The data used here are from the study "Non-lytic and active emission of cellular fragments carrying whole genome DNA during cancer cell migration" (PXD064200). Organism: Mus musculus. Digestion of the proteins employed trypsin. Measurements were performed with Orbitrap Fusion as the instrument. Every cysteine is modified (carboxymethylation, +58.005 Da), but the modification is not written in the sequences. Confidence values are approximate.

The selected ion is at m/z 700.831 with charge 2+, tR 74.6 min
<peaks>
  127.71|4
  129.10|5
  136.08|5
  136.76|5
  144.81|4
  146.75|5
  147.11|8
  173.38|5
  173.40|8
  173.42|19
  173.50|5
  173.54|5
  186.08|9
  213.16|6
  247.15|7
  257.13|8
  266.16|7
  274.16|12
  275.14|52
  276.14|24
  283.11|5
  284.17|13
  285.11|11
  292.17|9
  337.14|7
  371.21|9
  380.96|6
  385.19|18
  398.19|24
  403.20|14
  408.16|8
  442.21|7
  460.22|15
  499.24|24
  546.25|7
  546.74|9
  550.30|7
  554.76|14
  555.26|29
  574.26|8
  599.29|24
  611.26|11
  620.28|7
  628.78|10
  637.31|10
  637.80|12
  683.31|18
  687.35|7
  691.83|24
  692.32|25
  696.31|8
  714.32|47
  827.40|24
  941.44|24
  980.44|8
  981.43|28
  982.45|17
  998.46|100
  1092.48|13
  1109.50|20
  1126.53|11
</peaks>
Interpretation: (fo)-VFQGNLDNNSHK (very likely)
Modified residues: formylation on the N-terminus
Explained intensity: 68%
Organism: Mus musculus
Observed mass: 1399.647 Da
Annotation:
<peaks>
  127.71|4 "?"
  129.10|5 "y1-18"
  136.08|5 "?"
  136.76|5 "?"
  144.81|4 "?"
  146.75|5 "?"
  147.11|8 "y1"
  173.38|5 "?"
  173.40|8 "?"
  173.42|19 "?"
  173.50|5 "?"
  173.54|5 "?"
  186.08|9 "?"
  213.16|6 "?"
  247.15|7 "a2"
  257.13|8 "b2-18"
  266.16|7 "y2-18"
  274.16|12 "?"
  275.14|52 "b2"
  276.14|24 "internal-FQ"
  283.11|5 "?"
  284.17|13 "y2"
  285.11|11 "?"
  292.17|9 "?"
  337.14|7 "?"
  371.21|9 "y3"
  380.96|6 "?"
  385.19|18 "b3-18"
  398.19|24 "?"
  403.20|14 "b3"
  408.16|8 "?"
  442.21|7 "b4-18"
  460.22|15 "b4"
  499.24|24 "?"
  546.25|7 "?"
  546.74|9 "?"
  550.30|7 "?"
  554.76|14 "y10-18^2"
  555.26|29 "y10-17^2"
  574.26|8 "b5"
  599.29|24 "y5"
  611.26|11 "?"
  620.28|7 "?"
  628.78|10 "y11-17^2"
  637.31|10 "y11^2"
  637.80|12 "y11^2 isotope"
  683.31|18 "?"
  687.35|7 "b6"
  691.83|24 "precursor-18^2"
  692.32|25 "precursor-17^2"
  696.31|8 "y6-18"
  714.32|47 "y6"
  827.40|24 "y7"
  941.44|24 "y8"
  980.44|8 "?"
  981.43|28 "y9-17"
  982.45|17 "?"
  998.46|100 "y9"
  1092.48|13 "?"
  1109.50|20 "y10-17"
  1126.53|11 "y10"
</peaks>